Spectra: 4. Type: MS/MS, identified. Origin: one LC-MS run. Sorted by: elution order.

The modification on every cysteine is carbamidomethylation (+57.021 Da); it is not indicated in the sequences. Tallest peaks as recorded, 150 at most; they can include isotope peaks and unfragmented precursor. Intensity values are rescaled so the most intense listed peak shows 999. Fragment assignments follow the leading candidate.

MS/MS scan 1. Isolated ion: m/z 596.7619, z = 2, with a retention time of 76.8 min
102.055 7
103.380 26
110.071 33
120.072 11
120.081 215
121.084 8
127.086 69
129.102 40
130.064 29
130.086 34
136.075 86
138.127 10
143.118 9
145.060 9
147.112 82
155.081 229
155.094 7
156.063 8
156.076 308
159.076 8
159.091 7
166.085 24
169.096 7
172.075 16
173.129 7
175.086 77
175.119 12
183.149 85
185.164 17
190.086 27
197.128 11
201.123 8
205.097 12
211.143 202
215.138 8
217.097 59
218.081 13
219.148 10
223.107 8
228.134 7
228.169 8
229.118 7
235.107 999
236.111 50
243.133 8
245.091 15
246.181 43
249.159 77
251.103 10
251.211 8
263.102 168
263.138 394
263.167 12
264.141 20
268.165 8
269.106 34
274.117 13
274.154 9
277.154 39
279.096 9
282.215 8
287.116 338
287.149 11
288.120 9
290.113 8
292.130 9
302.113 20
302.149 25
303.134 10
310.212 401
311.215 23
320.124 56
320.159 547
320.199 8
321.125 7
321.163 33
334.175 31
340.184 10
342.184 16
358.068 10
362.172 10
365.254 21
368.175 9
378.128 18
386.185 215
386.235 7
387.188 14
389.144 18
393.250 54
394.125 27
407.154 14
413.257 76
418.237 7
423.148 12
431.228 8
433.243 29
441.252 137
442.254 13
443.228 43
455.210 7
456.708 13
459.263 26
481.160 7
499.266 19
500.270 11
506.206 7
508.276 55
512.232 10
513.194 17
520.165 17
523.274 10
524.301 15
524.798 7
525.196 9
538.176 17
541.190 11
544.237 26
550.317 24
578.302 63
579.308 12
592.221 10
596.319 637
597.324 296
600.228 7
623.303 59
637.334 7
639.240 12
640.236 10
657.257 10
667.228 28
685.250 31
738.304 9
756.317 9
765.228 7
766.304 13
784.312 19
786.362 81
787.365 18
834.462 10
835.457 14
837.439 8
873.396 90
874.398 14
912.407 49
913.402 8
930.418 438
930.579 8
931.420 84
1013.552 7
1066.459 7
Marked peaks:
- 120.081: imm(F)
- 121.084: imm(F) isotope
- 129.102: y1-18
- 130.086: y1-17
- 136.075: imm(Y)
- 147.112: y1
- 228.169: y2-18
- 235.107: a2
- 236.111: a2 isotope
- 245.091: b2-18
- 246.181: y2
- 263.102: b2
- 292.130: a3
- 302.113: b3-18
- 320.124: b3
- 321.125: b3 isotope
- 362.172: int N[Deamidated]FV
- 378.128: int DN[Deamidated]F
- 389.144: b4-18
- 393.250: y3
- 394.125: int YDN[Deamidated]
- 407.154: b4
- 423.148: int GSYD
- 456.708: y8-18^2+
- 508.276: y4
- 541.190: int YDN[Deamidated]F
- 623.303: y5
- 667.228: b6-18
- 685.250: b6
- 786.362: y6
- 787.365: y6 isotope
- 873.396: y7
- 874.398: y7 isotope
- 912.407: y8-18
- 930.418: y8
- 931.420: y8 isotope
Interpretation: DFGSYDN[Deamidated]FVK
Probability: 99%
Next best: n/a

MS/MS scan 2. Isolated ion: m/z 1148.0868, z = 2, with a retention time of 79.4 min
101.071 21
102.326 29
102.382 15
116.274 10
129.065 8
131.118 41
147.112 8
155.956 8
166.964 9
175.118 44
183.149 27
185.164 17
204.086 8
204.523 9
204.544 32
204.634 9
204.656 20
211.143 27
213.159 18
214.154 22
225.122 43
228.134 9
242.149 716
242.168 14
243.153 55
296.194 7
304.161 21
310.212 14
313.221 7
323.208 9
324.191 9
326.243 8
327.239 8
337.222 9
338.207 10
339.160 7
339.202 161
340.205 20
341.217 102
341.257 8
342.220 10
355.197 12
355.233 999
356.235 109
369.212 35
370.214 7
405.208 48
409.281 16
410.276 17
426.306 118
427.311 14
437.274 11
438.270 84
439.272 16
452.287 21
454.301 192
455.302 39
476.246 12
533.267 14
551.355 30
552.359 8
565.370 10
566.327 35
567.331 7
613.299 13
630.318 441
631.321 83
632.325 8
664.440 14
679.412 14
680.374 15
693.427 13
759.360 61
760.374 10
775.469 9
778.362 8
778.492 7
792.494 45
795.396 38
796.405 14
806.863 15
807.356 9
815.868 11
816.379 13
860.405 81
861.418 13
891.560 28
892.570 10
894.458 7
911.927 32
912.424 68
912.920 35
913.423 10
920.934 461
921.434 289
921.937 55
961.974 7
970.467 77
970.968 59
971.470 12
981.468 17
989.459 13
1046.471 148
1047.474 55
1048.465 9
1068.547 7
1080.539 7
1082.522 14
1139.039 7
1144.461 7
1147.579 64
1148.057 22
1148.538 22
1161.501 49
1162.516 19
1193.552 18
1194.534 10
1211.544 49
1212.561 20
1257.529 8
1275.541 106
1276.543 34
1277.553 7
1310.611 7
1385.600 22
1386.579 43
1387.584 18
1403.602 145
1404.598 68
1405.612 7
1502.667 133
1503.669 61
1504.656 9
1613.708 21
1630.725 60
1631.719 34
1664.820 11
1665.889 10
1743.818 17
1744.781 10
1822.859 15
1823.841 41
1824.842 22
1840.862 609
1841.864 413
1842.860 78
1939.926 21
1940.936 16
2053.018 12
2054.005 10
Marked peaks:
- 101.071: imm(Q)
- 129.065: int GA
- 175.118: y1
- 183.149: int PL-28
- 185.164: int LV-28
- 211.143: int PL
- 213.159: int LV
- 214.154: a2
- 225.122: b2-17
- 228.134: int QV
- 242.149: b2
- 243.153: b2 isotope
- 304.161: y2
- 310.212: int LVP
- 327.239: a3
- 337.222: b3-18
- 338.207: b3-17
- 339.202: int PLQ
- 340.205: int PLQ isotope
- 341.217: int QLV
- 342.220: int QLV isotope
- 355.233: b3
- 356.235: b3 isotope
- 405.208: y3
- 426.306: a4
- 427.311: a4 isotope
- 437.274: b4-17
- 438.270: int QLVP
- 439.272: int QLVP isotope
- 454.301: b4
- 455.302: b4 isotope
- 476.246: y4
- 533.267: y5
- 551.355: b5
- 552.359: b5 isotope
- 566.327: int PLQVQ
- 567.331: int PLQVQ isotope
- 613.299: y6-17
- 630.318: y6
- 631.321: y6 isotope
- 632.325: y6 2nd isotope
- 664.440: b6
- 680.374: int PLQVQN
- 759.360: y7
- 775.469: b7-17
- 792.494: b7
- 806.863: y15-18^2+
- 815.868: y15^2+
- 860.405: y8
- 891.560: b8
- 892.570: b8 isotope
- 911.927: y17-18^2+
- 912.424: y17-17^2+
- 912.920: y17-17^2+ isotope
- 913.423: y17-17^2+ 2nd isotope
- 920.934: y17^2+
- 921.434: y17^2+ isotope
- 921.937: y17^2+ 2nd isotope
- 970.467: y18^2+
- 970.968: y18^2+ isotope
- 971.470: y18^2+ 2nd isotope
- 989.459: y9
- 1046.471: y10
- 1047.474: y10 isotope
- 1082.522: y20-17^2+
- 1144.461: y11-17
- 1147.579: precursor^2+
- 1161.501: y11
- 1257.529: y12-18
- 1275.541: y12
- 1276.543: y12 isotope
- 1277.553: y12 2nd isotope
- 1385.600: y13-18
- 1386.579: y13-17
- 1387.584: y13-17 isotope
- 1403.602: y13
- 1404.598: y13 isotope
- 1405.612: y13 2nd isotope
- 1502.667: y14
- 1503.669: y14 isotope
- 1613.708: y15-17
- 1630.725: y15
- 1631.719: y15 isotope
- 1743.818: y16
- 1822.859: y17-18
- 1823.841: y17-17
- 1824.842: y17-17 isotope
- 1840.862: y17
- 1841.864: y17 isotope
- 1842.860: y17 2nd isotope
- 1939.926: y18
- 1940.936: y18 isotope
- 2053.018: y19
- 2054.005: y19 isotope
Interpretation: IQLVPLQVQNDGETEPGATER with an M+1 precursor
Probability: 99%
Next best: n/a

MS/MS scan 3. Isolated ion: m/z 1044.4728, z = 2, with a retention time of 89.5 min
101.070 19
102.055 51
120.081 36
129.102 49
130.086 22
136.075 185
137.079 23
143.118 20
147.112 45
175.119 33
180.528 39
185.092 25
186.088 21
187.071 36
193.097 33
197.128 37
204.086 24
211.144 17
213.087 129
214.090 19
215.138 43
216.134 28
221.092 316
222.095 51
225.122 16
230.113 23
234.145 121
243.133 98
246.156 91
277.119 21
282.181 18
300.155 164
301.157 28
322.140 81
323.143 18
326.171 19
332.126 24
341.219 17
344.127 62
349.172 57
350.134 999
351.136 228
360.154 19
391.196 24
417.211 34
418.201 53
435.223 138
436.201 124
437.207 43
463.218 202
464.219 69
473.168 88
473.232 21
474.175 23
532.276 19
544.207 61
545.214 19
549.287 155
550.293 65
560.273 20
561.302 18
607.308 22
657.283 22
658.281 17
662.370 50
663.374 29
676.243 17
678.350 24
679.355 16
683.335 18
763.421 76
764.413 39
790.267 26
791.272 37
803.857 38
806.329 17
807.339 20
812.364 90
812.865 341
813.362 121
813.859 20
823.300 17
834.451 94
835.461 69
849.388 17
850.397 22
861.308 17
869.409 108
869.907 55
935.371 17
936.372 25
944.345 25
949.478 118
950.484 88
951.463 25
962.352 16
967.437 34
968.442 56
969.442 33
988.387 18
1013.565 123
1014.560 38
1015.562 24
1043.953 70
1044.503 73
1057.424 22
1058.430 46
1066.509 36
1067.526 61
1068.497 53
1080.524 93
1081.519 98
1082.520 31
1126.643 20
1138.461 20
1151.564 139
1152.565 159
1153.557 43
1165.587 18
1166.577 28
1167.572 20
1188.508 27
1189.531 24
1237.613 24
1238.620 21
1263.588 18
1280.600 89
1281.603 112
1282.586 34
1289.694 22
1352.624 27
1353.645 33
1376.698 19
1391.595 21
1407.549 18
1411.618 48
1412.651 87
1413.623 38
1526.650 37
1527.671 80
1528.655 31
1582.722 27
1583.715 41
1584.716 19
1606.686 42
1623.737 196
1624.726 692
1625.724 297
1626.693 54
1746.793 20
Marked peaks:
- 102.055: imm(E)
- 129.102: y1-18
- 130.086: y1-17
- 136.075: imm(Y)
- 137.079: imm(Y) isotope
- 147.112: y1
- 185.092: int PD-28
- 187.071: int GE
- 193.097: a2
- 197.128: int TI-18
- 211.144: int LP
- 213.087: int PD
- 214.090: int PD isotope
- 215.138: int TI
- 216.134: y2-18
- 221.092: b2
- 222.095: b2 isotope
- 225.122: int EL-18
- 234.145: y2
- 243.133: int EL
- 300.155: int GEL
- 301.157: int GEL isotope
- 322.140: a3
- 323.143: a3 isotope
- 326.171: int LPD
- 332.126: b3-18
- 344.127: int PDM
- 349.172: y3
- 350.134: b3
- 351.136: b3 isotope
- 435.223: a4
- 436.201: y4
- 437.207: y4 isotope
- 463.218: b4
- 464.219: b4 isotope
- 473.168: int PDME
- 474.175: int PDME isotope
- 532.276: a5
- 544.207: int PDMEA
- 545.214: int PDMEA isotope
- 549.287: y5
- 550.293: y5 isotope
- 560.273: b5
- 657.283: b6-18
- 658.281: b6-18 isotope
- 662.370: y6
- 663.374: y6 isotope
- 763.421: y7
- 803.857: y15-17^2+
- 806.329: b7
- 807.339: b7 isotope
- 812.364: y15^2+
- 812.865: y15^2+ isotope
- 813.362: y15^2+ 2nd isotope
- 813.859: y15^2+ 3rd isotope
- 834.451: y8
- 835.461: y8 isotope
- 935.371: b8
- 936.372: b8 isotope
- 949.478: y9
- 950.484: y9 isotope
- 1080.524: y10
- 1081.519: y10 isotope
- 1082.520: y10 2nd isotope
- 1151.564: y11
- 1152.565: y11 isotope
- 1263.588: y12-17
- 1280.600: y12
- 1281.603: y12 isotope
- 1606.686: y15-17
- 1623.737: y15
Interpretation: YGELPDMEAMDATILSDSK with an M+2 precursor
Probability: 99%
Next best: n/a

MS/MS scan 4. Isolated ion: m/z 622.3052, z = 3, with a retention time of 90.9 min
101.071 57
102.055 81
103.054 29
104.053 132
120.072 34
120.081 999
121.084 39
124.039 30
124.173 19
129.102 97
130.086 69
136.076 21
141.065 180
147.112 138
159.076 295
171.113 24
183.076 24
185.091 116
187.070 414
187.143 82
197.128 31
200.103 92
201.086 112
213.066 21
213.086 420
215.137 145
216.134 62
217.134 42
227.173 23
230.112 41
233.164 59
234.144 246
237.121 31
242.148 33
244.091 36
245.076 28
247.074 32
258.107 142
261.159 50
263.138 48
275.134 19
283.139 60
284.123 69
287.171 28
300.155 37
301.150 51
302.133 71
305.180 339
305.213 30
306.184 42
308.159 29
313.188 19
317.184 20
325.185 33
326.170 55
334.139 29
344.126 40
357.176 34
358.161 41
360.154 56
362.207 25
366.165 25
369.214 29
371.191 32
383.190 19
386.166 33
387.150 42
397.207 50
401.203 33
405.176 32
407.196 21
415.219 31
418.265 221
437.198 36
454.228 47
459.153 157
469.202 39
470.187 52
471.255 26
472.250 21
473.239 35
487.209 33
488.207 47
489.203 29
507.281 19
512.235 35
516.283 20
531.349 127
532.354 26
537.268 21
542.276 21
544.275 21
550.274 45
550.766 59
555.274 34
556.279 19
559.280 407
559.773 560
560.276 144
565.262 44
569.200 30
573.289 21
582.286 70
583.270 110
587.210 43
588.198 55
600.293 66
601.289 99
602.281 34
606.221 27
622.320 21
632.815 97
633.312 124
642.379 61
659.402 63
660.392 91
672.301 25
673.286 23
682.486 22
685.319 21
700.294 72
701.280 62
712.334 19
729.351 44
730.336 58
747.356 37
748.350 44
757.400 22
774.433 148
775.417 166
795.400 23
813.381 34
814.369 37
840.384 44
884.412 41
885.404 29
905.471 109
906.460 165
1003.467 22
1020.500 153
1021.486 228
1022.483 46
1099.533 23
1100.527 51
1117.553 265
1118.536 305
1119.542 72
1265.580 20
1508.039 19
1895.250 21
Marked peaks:
- 101.071: imm(Q)
- 102.055: imm(E)
- 104.053: imm(M)
- 120.081: imm(F)
- 121.084: imm(F) isotope
- 129.102: y1-18
- 130.086: y1-17
- 147.112: y1
- 159.076: a2
- 183.076: int EA-18
- 185.091: int PD-28
- 187.070: b2
- 187.143: int TL-28
- 197.128: int TL-18
- 200.103: int AQ
- 201.086: int EA
- 213.086: int PD
- 215.137: int TL
- 216.134: y2-18
- 227.173: int LI
- 230.112: a3
- 233.164: int LF-28
- 234.144: y2
- 245.076: int DQ[Deamidated]
- 247.074: int DM
- 258.107: b3
- 261.159: int LF
- 283.139: int AQT-18
- 287.171: y3-18
- 301.150: int AQT
- 305.180: y3
- 306.184: y3 isotope
- 344.126: int PDM
- 358.161: int DQ[Deamidated]L
- 360.154: int FPD
- 362.207: int TLF
- 386.166: b4
- 418.265: y4
- 459.153: int PDMD
- 469.202: b5-18
- 470.187: b5-17
- 473.239: int LFPD
- 487.209: b5
- 489.203: int MDQ[Deamidated]L
- 531.349: y5
- 532.354: y5 isotope
- 550.766: y10-18^2+
- 559.773: y10^2+
- 560.276: y10^2+ isotope
- 582.286: b6-18
- 583.270: b6-17
- 588.198: int PDMDQ[Deamidated]
- 600.293: b6
- 633.312: y11^2+
- 642.379: y6-18
- 660.392: y6
- 701.280: int PDMDQ[Deamidated]L
- 729.351: b7-18
- 730.336: b7-17
- 757.400: y7-18
- 775.417: y7
- 795.400: y14-18^2+
- 906.460: y8
- 1003.467: y9-18
- 1021.486: y9
- 1022.483: y9 isotope
- 1100.527: y10-18
- 1118.536: y10
- 1119.542: y10 isotope
Interpretation: GEAQTLFPDMDQ[Deamidated]LIASK
Probability: 85%
Next best: another sequence or form [15%]

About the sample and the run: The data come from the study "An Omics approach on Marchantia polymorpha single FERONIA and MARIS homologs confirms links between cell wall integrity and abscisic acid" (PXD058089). The sample under study is from Marchantia polymorpha. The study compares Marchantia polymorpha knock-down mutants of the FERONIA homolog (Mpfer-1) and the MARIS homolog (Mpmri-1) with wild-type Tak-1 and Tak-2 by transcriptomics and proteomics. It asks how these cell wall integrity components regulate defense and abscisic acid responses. Experimental condition: run type: fraction series; material: thallus with rhizoids; pooled conditions: Tak-1, Tak-2, Mpfer-1, Mpmri-1; extract: strong cation exchange fractionation; fraction: SCX fraction 5. The proteins were cleaved with trypsin. The instrument in this experiment was Q Exactive Plus; ions were fragmented by HCD.